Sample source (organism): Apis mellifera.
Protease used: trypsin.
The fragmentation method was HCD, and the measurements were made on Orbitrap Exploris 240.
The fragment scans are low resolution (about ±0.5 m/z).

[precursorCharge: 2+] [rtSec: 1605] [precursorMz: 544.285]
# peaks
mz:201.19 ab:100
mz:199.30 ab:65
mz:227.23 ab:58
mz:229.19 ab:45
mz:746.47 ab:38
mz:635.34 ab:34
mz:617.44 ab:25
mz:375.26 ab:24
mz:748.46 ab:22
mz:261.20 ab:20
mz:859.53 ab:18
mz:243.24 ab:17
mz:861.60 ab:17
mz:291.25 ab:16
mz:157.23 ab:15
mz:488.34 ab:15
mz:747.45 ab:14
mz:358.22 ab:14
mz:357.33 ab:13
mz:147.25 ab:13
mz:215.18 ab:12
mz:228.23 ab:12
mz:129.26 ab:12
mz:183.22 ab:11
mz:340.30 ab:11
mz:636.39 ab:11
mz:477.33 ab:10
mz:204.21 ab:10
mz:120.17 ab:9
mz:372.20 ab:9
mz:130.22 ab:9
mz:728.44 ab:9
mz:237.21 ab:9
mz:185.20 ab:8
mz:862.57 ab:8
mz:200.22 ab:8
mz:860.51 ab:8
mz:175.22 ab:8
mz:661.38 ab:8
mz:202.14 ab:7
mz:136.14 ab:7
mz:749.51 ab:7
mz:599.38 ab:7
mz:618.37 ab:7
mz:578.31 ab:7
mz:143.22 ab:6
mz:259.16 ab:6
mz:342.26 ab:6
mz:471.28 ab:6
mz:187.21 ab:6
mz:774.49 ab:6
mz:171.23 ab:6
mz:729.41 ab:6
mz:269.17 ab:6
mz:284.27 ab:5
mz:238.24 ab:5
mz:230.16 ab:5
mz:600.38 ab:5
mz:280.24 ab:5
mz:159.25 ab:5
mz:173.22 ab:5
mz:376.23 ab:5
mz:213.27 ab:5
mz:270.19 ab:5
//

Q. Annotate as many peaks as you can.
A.
201.19 a2
229.19 b2
746.47 y7
617.44 y6
375.26 y4
261.20 y3
859.53 y8
243.24 y3-H2O
488.34 y5
747.45 y7 isotope
358.22 y4-NH3
357.33 y4-H2O
147.25 y1
129.26 y1-H2O
204.21 y2
728.44 y7-H2O
860.51 y8 isotope
599.38 y6-H2O
618.37 y6 isotope
342.26 b3
187.21 y2-NH3
376.23 y4 isotope

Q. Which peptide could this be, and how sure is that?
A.
1. DLIEEINGGK: secure

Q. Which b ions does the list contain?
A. b2 and b3.